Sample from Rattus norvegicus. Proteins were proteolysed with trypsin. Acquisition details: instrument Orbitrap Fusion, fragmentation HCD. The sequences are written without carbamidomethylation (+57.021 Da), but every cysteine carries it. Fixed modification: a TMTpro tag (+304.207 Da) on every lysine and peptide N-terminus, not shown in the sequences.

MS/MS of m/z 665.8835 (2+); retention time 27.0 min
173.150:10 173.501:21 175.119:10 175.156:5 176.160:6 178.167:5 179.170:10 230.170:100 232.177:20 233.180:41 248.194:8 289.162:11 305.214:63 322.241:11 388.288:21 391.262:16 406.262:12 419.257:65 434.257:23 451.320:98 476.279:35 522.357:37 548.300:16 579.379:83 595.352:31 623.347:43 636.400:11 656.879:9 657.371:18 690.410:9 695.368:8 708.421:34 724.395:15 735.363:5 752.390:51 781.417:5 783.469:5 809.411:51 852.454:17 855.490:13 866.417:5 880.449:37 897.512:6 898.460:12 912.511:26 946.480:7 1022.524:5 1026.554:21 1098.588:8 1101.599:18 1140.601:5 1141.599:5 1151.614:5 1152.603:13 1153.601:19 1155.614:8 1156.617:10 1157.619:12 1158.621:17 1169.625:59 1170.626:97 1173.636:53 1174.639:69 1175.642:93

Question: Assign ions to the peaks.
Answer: {"451.32": "y1", "579.38": "y3", "419.26": "b1", "305.21": "cleaved tag", "752.39": "b4", "809.41": "b5", "623.35": "b3", "880.45": "b6", "522.36": "y2", "476.28": "b2", "708.42": "y4", "595.35": "a3", "912.51": "y6", "657.37": "prec-NH3^2+", "852.45": "a6", "391.26": "a1", "724.40": "a4", "855.49": "y5", "690.41": "y4-H2O", "656.88": "prec-H2O^2+", "781.42": "a5", "735.36": "b4-NH3"}

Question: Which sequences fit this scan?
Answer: NGFEGAK
ID confidence: confident

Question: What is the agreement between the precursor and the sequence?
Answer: Theory gives m/z 665.8842; the error is then -1.0 ppm.

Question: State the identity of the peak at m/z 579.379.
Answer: Peak at m/z 579.379, assigned y3: the last 3 residues (GAK), charge 1+.

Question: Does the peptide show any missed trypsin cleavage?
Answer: It has none.

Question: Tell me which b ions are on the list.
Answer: b1, b2, b3, b4, b5 and b6.